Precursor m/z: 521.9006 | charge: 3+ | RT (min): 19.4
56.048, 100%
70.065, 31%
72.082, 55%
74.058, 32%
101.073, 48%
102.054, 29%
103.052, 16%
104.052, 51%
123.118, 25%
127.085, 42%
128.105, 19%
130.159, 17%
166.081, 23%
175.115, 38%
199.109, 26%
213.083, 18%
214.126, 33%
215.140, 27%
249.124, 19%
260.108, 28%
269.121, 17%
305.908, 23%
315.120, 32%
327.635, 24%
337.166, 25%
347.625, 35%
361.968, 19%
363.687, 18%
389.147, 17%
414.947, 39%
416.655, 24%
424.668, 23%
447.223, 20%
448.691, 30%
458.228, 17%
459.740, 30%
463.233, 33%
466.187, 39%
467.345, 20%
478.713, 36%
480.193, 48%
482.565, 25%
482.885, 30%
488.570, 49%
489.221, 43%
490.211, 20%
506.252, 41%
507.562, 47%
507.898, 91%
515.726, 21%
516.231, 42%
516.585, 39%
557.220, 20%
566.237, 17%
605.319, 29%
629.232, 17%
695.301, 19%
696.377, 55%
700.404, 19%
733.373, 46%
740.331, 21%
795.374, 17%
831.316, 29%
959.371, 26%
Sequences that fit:
1. TGM(+15.99)HGEAMQVK(+43.01)C(+57.02)R: 35%
Peak labels:
506.252  y3
605.319  y4
733.373  y5
629.232  b6
315.120  b6 2+
831.316  b8
959.371  b9
480.193  b9 2+
695.301  b12 2+
489.221  y3-NH3
213.083  b4-H2O 2+
516.231  precursor-NH3 3+
389.147  internal-GEAM
72.082  immonium V
102.054  immonium E
104.052  immonium M

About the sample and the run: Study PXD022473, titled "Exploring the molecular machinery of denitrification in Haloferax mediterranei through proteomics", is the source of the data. Derived from Haloferax mediterranei ATCC 33500. The study characterises the membrane proteome of the haloarchaeon Haloferax mediterranei grown anaerobically with nitrate (denitrifying conditions). Membranes were solubilised with Triton X-100 into micelles, which were enriched for denitrification enzymes by two anion-exchange chromatography steps, and the crude extract and eluates were analysed by LC-MS/MS. Sample details: strain: R-4 (ATCC 33500); material: membrane fraction (detergent micelles); genotype: wild type; treatment: anaerobic with 50 mM nitrate (denitrifying); time: 6 days anaerobic incubation; medium: 20% salt water with 0.5% yeast extract; extract: Triton X-100 solubilised membrane proteins; method: reversed-phase peptide LC, positive ESI QTOF, Auto MS/MS. The peptides come from proteins digested with trypsin. Spectra were acquired by CID fragmentation.